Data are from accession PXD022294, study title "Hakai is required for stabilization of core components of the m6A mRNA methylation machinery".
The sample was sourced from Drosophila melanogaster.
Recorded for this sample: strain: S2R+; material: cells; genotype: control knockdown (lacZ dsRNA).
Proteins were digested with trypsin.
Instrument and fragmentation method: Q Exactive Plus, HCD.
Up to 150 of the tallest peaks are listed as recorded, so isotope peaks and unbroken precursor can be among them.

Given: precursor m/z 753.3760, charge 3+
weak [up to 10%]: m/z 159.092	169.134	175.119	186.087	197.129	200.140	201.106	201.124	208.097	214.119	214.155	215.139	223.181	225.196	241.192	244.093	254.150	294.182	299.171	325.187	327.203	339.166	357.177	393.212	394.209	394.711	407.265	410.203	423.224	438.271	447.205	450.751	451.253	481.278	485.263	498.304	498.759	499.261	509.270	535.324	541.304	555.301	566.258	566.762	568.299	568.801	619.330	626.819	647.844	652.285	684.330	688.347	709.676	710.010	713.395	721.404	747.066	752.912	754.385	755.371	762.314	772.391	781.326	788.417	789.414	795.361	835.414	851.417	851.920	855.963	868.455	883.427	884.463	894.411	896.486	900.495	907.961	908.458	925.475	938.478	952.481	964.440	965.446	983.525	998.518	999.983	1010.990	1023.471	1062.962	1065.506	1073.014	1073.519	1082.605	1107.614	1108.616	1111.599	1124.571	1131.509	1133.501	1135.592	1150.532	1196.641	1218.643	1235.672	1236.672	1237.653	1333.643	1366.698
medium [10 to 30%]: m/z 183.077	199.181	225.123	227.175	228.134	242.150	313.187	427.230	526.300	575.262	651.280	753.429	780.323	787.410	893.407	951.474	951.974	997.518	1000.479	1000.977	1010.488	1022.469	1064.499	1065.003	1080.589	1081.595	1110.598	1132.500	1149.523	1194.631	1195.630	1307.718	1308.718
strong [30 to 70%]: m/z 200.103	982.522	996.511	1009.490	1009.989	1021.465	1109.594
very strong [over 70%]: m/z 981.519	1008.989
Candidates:
- LQDSIRPDAIQGALEC(+125.05)FEK | 99%
Calculated monoisotopic mass: 2257.1049 Da; Intensity explained: 53%; Bonds covered: 15 of 18; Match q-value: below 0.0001; Neutral mass: 2257.106 Da; Order not shown by the fragments: P7-D8, F17-K19
Fragment assignments: 423.224 is y3, 651.280 is y4, 780.323 is y5, 893.407 is y6, 447.205 is y6++, 964.440 is y7, 1021.465 is y8, 1149.523 is y9, 575.262 is y9++, 1333.643 is y11, 851.417 is y14++, 907.961 is y15++, 951.474 is y16++, 1008.989 is y17++, 1073.014 is y18++, 242.150 is b2, 357.177 is b3, 713.395 is b6, 925.475 is b8, 996.511 is b9, 498.759 is b9++, 1109.594 is b10, 555.301 is b10++, 1237.653 is b11, 619.330 is b11++, 647.844 is b12++, 762.314 is y5-H2O, 1131.509 is y9-H2O, 1132.500 is y9-NH3, 566.258 is y9-H2O++, 999.983 is y17-H2O++, 1000.479 is y17-NH3++, 1064.499 is y18-NH3++, 225.123 is b2-NH3, 339.166 is b3-H2O, 214.155 is a2, 1081.595 is a10, 186.087 is internal QG, 201.124 is internal SI, 244.093 is internal QD, 299.171 is internal IQG, 499.261 is b9++ isotope, 566.762 is y9-H2O++ isotope, 652.285 is y4 isotope, 781.326 is y5 isotope, 851.920 is y14++ isotope, 894.411 is y6 isotope, 908.458 is y15++ isotope, 951.974 is y16++ isotope, 952.481 is y16++ 2nd isotope, 965.446 is y7 isotope, 997.518 is b9 isotope, 998.518 is b9 2nd isotope, 1000.977 is y17-NH3++ isotope, 1009.490 is y17++ isotope, 1009.989 is y17++ 2nd isotope, 1010.488 is y17++ 3rd isotope, 1022.469 is y8 isotope, 1023.471 is y8 2nd isotope, 1065.003 is y18-NH3++ isotope, 1065.506 is y18-NH3++ 2nd isotope, 1073.519 is y18++ isotope, 1082.605 is a10 isotope, 1110.598 is b10 isotope, 1111.599 is b10 2nd isotope, 1133.501 is y9-NH3 isotope, 1150.532 is y9 isotope
Looks chimeric with: AQLNVPYWQIFK (2+), giving 200.103 is b2, 294.182 is y2, 313.187 is b3, 407.265 is y3, 427.230 is b4, 526.300 is b5, 535.324 is y4, 721.404 is y5, 884.463 is y6, 981.519 is y7, 1080.589 is y8, 1194.631 is y9, 1307.718 is y10